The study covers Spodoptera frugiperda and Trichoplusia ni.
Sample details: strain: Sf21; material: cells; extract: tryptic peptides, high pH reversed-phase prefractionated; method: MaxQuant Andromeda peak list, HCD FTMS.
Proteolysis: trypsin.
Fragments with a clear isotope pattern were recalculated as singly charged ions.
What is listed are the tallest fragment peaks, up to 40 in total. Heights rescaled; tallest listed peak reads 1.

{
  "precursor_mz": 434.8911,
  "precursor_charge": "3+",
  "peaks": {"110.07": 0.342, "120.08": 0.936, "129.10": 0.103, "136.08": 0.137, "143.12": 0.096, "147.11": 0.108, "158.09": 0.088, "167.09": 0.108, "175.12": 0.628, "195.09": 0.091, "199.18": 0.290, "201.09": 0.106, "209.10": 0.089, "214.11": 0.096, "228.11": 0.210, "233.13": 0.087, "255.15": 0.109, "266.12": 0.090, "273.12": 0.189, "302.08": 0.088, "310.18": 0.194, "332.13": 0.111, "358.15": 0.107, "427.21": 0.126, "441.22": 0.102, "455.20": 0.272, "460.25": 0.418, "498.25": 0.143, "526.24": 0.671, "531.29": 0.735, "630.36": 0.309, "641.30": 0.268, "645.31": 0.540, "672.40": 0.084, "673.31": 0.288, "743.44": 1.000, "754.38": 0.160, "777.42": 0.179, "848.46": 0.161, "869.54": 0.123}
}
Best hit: PYGHAFVAGIDR
Probability: 99%
Modified residues: none; Chemical formula: C60H87N17O16; Calculated monoisotopic mass: 1301.6517 Da; Precursor mass error: -0.2 ppm; Backbone bonds with an ion: 6 of 11
Peaks accounted for:
immonium H: 110.07
immonium F: 120.08
immonium Y: 136.08
y1-17: 158.09
int GH-28: 167.09
y1: 175.12
int GH: 195.09
int HA: 209.10
b4^2+: 228.11
a2: 233.13
int GHA: 266.12
y2-17: 273.12
int YGH: 358.15
a4: 427.21
b4: 455.20
y4: 460.25
a5: 498.25
b5: 526.24
y5: 531.29
y6: 630.36
a6: 645.31
b6: 673.31
y7: 777.42
y8: 848.46